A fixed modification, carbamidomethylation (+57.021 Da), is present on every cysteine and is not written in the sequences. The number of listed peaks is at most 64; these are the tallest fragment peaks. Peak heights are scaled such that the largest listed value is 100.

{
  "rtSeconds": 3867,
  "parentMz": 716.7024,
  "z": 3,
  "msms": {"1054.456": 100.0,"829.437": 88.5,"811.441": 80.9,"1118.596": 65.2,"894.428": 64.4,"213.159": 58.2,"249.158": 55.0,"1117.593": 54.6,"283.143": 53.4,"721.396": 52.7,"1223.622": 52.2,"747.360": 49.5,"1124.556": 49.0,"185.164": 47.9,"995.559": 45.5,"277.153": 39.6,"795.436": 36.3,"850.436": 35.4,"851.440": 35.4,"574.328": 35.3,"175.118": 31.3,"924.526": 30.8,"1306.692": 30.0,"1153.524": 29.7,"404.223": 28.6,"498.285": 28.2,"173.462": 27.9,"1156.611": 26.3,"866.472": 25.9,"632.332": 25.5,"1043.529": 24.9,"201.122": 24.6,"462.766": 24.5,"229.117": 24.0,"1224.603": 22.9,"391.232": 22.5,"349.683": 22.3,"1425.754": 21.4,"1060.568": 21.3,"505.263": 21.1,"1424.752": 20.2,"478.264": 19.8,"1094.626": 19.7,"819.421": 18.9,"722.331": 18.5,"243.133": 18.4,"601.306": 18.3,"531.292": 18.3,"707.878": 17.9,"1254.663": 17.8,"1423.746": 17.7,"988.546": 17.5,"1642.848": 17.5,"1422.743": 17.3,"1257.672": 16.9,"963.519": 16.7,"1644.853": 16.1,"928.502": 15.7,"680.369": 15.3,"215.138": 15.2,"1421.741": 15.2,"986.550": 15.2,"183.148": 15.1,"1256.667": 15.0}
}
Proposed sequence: FRPEAPIIAVCFDEVTQR
Chance of being right: 0.99
Formula: C96H150N26O28S; Monoisotopic mass: 2147.0834 Da; Intensity explained: 30%; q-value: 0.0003; Residues whose order the peaks leave open: F1-A5, E14-V15, T16-Q17
Peak labels: y8 (1054.456), b7 (811.441), y7 (894.428), y6 (747.360), b9 (995.559), y1 (175.118), b8 (924.526), y9 (1153.524), y3 (404.223), b9++ (498.285), y5 (632.332), b8++ (462.766), b6++ (349.683), b10 (1094.626), b5 (601.306), b11 (1254.663)

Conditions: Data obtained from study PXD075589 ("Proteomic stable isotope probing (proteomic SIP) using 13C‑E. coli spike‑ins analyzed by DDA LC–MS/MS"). Benchmarking of proteomic stable isotope probing: peptides from E. coli grown with defined 13C enrichment (2%, 5%, 50%) were spiked into mouse fecal microbiome peptides at 10:1 or 100:1 ratios, in triplicate. The aim was to assess detection and atom% quantification of labeled peptides in a complex community background. The digestion used trypsin. Tandem mass spectra were obtained on Orbitrap Fusion by means of HCD fragmentation.